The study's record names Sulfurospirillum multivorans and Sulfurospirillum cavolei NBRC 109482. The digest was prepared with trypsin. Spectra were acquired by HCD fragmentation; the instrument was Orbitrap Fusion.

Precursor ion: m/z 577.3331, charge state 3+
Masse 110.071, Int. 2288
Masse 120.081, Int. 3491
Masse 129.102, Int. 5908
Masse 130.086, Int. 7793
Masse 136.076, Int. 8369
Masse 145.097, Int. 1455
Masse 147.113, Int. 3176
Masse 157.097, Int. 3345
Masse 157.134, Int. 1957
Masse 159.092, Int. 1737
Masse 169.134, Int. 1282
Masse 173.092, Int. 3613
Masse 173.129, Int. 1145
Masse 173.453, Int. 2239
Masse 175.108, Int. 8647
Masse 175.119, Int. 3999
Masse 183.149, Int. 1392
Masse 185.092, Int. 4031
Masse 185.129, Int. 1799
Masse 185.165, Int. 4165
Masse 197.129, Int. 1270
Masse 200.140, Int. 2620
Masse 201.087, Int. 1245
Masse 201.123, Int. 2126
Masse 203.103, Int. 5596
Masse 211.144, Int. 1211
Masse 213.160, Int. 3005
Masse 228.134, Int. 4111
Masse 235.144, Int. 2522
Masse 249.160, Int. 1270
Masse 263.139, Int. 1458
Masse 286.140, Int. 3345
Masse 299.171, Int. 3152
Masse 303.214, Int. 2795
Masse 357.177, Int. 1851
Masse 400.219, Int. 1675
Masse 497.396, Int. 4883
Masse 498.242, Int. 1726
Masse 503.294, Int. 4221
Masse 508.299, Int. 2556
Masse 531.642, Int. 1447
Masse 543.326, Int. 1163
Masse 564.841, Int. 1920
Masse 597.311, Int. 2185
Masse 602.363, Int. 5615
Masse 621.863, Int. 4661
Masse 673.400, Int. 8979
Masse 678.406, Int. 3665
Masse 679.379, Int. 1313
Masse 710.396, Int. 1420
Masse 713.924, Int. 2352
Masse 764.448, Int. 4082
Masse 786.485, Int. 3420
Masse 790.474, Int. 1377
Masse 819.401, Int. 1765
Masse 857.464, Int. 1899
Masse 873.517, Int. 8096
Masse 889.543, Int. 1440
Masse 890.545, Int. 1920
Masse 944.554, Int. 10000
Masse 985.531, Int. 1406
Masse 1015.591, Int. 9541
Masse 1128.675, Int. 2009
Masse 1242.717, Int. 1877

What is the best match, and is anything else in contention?
TTTAINLAASLAVAEKR [0.99]

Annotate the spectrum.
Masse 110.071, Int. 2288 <unknown>
Masse 120.081, Int. 3491 <unknown>
Masse 129.102, Int. 5908 <unknown>
Masse 130.086, Int. 7793 <unknown>
Masse 136.076, Int. 8369 <unknown>
Masse 145.097, Int. 1455 <int. TA-CO>
Masse 147.113, Int. 3176 <unknown>
Masse 157.097, Int. 3345 <unknown>
Masse 157.134, Int. 1957 <int. AI-CO>
Masse 159.092, Int. 1737 <unknown>
Masse 169.134, Int. 1282 <unknown>
Masse 173.092, Int. 3613 <int. TA>
Masse 173.129, Int. 1145 <int. SL-CO>
Masse 173.453, Int. 2239 <unknown>
Masse 175.108, Int. 8647 <a2>
Masse 175.119, Int. 3999 <y1>
Masse 183.149, Int. 1392 <unknown>
Masse 185.092, Int. 4031 <b2-H2O>
Masse 185.129, Int. 1799 <int. AI>
Masse 185.165, Int. 4165 <unknown>
Masse 197.129, Int. 1270 <unknown>
Masse 200.140, Int. 2620 <int. IN-CO>
Masse 201.087, Int. 1245 <int. AE>
Masse 201.123, Int. 2126 <int. SL>
Masse 203.103, Int. 5596 <b2>
Masse 211.144, Int. 1211 <unknown>
Masse 213.160, Int. 3005 <unknown>
Masse 228.134, Int. 4111 <int. IN>
Masse 235.144, Int. 2522 <unknown>
Masse 249.160, Int. 1270 <unknown>
Masse 263.139, Int. 1458 <unknown>
Masse 286.140, Int. 3345 <b3-H2O>
Masse 299.171, Int. 3152 <int. AIN>
Masse 303.214, Int. 2795 <y2>
Masse 357.177, Int. 1851 <b4-H2O>
Masse 400.219, Int. 1675 <int. TAIN>
Masse 497.396, Int. 4883 <unknown>
Masse 498.242, Int. 1726 <unknown>
Masse 503.294, Int. 4221 <y4>
Masse 508.299, Int. 2556 <y10++>
Masse 531.642, Int. 1447 <unknown>
Masse 543.326, Int. 1163 <unknown>
Masse 564.841, Int. 1920 <y11++>
Masse 597.311, Int. 2185 <unknown>
Masse 602.363, Int. 5615 <y5>
Masse 621.863, Int. 4661 <y12++>
Masse 673.400, Int. 8979 <y6>
Masse 678.406, Int. 3665 <y13++>
Masse 679.379, Int. 1313 <unknown>
Masse 710.396, Int. 1420 <unknown>
Masse 713.924, Int. 2352 <y14++>
Masse 764.448, Int. 4082 <y15++>
Masse 786.485, Int. 3420 <y7>
Masse 790.474, Int. 1377 <unknown>
Masse 819.401, Int. 1765 <unknown>
Masse 857.464, Int. 1899 <unknown>
Masse 873.517, Int. 8096 <y8>
Masse 889.543, Int. 1440 <unknown>
Masse 890.545, Int. 1920 <unknown>
Masse 944.554, Int. 10000 <y9>
Masse 985.531, Int. 1406 <unknown>
Masse 1015.591, Int. 9541 <y10>
Masse 1128.675, Int. 2009 <y11>
Masse 1242.717, Int. 1877 <y12>

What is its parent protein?
Sporulation initiation inhibitor Soj (CFH80_03005, A0A2D3WCJ2, Sulfurospirillum cavolei), residues 17 to 33 (not unique: other genes encoding it, 1).

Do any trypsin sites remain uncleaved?
Number missed: 1, directly after K16.

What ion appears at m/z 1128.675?
The m/z 1128.675 peak is y11, meaning the last 11 residues (LAASLAVAEKR), charge 1+.

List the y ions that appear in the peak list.
y1, y2, y4, y5, y6, y7, y8, y9, y10, y11, y12, y13, y14 and y15.